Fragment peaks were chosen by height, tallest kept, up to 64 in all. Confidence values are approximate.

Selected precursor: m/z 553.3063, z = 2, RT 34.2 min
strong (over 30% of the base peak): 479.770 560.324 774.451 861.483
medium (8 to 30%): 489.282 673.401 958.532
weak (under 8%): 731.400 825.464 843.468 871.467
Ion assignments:
- 489.28: y4
- 560.32: y5 +A
- 673.40: y6 +L
- 774.45: y7 +T
- 861.48: y8 +S
- 958.53: y9 +P
- 479.77: y9^2+
- 843.47: y8-H2O
Candidate sequences:
* FPSTLANLSR (99%)
Modifications: none
Elemental formula: C49H80N14O15
Monoisotopic mass: 1104.5928 Da
Bonds covered: 6 of 9
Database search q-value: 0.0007

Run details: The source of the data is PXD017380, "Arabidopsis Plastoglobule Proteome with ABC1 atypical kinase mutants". Biological source: Arabidopsis thaliana. Sample details: strain: Col-0; time: 2.5 weeks growth; medium: soil, 16 hour photoperiod. The peptides come from proteins digested with trypsin. Spectra were acquired on Q Exactive.